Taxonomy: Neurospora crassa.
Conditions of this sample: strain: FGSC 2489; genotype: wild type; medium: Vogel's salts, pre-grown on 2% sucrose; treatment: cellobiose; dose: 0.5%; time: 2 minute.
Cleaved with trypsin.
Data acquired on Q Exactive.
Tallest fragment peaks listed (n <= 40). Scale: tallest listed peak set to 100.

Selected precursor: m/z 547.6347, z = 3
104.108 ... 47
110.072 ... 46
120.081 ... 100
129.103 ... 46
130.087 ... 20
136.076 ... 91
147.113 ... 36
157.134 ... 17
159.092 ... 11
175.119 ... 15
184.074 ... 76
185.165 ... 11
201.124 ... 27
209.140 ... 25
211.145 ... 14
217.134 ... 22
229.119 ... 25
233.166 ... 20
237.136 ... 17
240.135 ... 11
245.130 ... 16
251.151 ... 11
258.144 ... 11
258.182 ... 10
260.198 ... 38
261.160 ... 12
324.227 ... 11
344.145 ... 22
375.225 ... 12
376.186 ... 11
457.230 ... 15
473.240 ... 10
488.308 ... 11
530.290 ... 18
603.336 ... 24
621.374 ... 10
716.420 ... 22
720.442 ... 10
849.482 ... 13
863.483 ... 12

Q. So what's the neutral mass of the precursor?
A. Result 1639.882 Da; calc: (m/z − 1.00728) × 3.

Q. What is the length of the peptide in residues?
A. Residues: 13.

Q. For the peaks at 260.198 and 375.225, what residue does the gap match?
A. The gap amounts to 115.027; the matching residue is aspartate (D) at residue mass 115.027.

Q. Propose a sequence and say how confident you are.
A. EKFIYPFLDIDLK (prob. 99%)

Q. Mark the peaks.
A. 120.081 = F immonium, 129.103 = y1-H2O, 130.087 = y1-NH3, 136.076 = Y immonium, 147.113 = y1, 240.135 = b2-H2O, 258.144 = b2, 260.198 = y2, 344.145 = internal DID, 375.225 = y3, 376.186 = internal FLD, 457.230 = internal LDID, 473.240 = internal PFLD, 488.308 = y4, 603.336 = y5, 716.420 = y6, 863.483 = y7

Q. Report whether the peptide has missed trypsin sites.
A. Total missed: 1 (after K2).